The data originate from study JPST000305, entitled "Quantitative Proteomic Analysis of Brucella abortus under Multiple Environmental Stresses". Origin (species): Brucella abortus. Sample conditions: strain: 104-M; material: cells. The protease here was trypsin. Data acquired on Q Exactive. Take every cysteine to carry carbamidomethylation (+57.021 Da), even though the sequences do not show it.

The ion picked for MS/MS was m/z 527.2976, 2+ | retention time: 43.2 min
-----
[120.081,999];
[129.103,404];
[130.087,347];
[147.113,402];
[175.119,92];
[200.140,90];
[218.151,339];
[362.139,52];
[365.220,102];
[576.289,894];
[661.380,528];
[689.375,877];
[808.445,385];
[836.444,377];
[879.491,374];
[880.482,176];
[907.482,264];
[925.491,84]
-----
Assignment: RGFTNIFAK
Confidence: 99%
Next best: none
Formula: C49H76N14O12; Calculated monoisotopic mass: 1052.5767 Da; Precursor mass error: +3.7 ppm; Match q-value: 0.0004; From protein: Large ribosomal subunit protein uL15 (rplO, Q57CS7); Location: 63-71; Neutral mass: 1052.581 Da; Residues whose order the peaks leave open: R1-N5
Peak labels:
imm. F	120.081
y1-H2O	129.103
y1-NH3	130.087
y1	147.113
y2-H2O	200.140
y2	218.151
y3	365.220
b5	576.289
a6	661.380
b6	689.375
a7	808.445
b7	836.444
a8	879.491
b8	907.482